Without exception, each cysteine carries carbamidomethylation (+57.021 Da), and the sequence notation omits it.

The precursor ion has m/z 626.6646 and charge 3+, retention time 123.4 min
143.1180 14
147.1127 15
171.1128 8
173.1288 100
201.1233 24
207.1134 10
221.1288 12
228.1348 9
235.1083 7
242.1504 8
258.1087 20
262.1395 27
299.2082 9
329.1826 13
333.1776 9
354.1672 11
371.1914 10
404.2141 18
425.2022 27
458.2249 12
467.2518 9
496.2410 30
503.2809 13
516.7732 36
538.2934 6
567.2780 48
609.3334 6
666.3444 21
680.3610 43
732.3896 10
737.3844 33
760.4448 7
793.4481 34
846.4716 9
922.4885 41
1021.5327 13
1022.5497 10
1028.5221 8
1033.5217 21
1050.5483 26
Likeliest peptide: GLGVLGAGTMGGGIAYVAADK
How sure: high
Other possibilities: none
Modifications: none
Precursor mass error: +0.2 ppm
Intensity explained: 27%
Bonds covered: 11 of 20
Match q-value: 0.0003
Protein's organism: Bdellovibrio bacteriovorus
Precursor neutral mass: 1876.972 Da
Residues whose order the peaks leave open: G1-L2, V4-M10
Fragment ions: 143.1180 is a2 | 147.1127 is y1 | 171.1128 is b2 | 228.1348 is b3 | 242.1504 is int LGA | 258.1087 is int AAD | 262.1395 is y2 | 333.1776 is y3 | 404.2141 is y4 | 503.2809 is y5 | 666.3444 is y6 | 737.3844 is y7 | 1021.5327 is y11 | 1028.5221 is b13
Probably mixed in: SLQELLAAYDK (2+, m/z 625.84): 201.1233 is b2 | 329.1826 is b3 | 425.2022 is y3 | 458.2249 is b4 | 496.2410 is y4 | 567.2780 is y5 | 680.3610 is y6 | 793.4481 is y7 | 922.4885 is y8 | 1050.5483 is y9

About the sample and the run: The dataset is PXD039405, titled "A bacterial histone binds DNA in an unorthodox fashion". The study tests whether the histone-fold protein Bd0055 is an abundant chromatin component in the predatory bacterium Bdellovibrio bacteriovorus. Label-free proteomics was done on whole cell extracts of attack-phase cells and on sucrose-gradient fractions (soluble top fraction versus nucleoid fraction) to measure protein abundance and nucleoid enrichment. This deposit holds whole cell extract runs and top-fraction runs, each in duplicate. Enzyme: trypsin. Fragmentation used: HCD.